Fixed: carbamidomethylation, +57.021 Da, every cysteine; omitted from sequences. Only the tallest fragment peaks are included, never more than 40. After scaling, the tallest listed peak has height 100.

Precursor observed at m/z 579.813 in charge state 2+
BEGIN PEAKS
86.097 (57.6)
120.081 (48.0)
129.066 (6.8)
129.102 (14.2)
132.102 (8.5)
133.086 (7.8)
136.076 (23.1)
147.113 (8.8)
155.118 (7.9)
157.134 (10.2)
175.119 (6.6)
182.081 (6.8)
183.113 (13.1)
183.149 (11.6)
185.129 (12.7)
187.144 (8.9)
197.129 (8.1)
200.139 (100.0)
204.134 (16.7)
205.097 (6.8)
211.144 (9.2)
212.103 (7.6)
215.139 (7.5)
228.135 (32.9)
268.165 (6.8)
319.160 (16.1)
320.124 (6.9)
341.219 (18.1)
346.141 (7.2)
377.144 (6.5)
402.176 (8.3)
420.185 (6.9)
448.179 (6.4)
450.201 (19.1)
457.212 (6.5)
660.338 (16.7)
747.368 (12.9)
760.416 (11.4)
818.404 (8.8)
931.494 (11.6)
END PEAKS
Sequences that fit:
- NILASPIMN[+0.9840]GK, 0.99
Share of listed intensity explained: 63%
Order not fixed by the main ion series: N1-I2, P6-I7
Matched peaks:
BEGIN PEAKS
86.097 (57.6) [imm. L/I]
120.081 (48.0) [n/a]
129.066 (6.8) [n/a]
129.102 (14.2) [y_1-H2O]
132.102 (8.5) [n/a]
133.086 (7.8) [n/a]
136.076 (23.1) [n/a]
147.113 (8.8) [y_1]
155.118 (7.9) [n/a]
157.134 (10.2) [internal-LA-CO]
175.119 (6.6) [n/a]
182.081 (6.8) [n/a]
183.113 (13.1) [n/a]
183.149 (11.6) [internal-PI-CO]
185.129 (12.7) [internal-LA]
187.144 (8.9) [n/a]
197.129 (8.1) [n/a]
200.139 (100.0) [a_2]
204.134 (16.7) [y_2]
205.097 (6.8) [n/a]
211.144 (9.2) [internal-PI]
212.103 (7.6) [n/a]
215.139 (7.5) [n/a]
228.135 (32.9) [b_2]
268.165 (6.8) [n/a]
319.160 (16.1) [y_3]
320.124 (6.9) [n/a]
341.219 (18.1) [b_3]
346.141 (7.2) [n/a]
377.144 (6.5) [n/a]
402.176 (8.3) [n/a]
420.185 (6.9) [n/a]
448.179 (6.4) [n/a]
450.201 (19.1) [y_4]
457.212 (6.5) [internal-PIMN[+0.9840]]
660.338 (16.7) [y_6]
747.368 (12.9) [y_7]
760.416 (11.4) [n/a]
818.404 (8.8) [y_8]
931.494 (11.6) [y_9]
END PEAKS

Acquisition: The study covers Bos taurus and Mus musculus. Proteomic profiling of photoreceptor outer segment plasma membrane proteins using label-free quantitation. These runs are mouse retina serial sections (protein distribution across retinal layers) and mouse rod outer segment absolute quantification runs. The sample: material: retina serial section; section number: 4. Cleaved with trypsin. The instrument in this experiment was Q Exactive HF; ions were fragmented by HCD.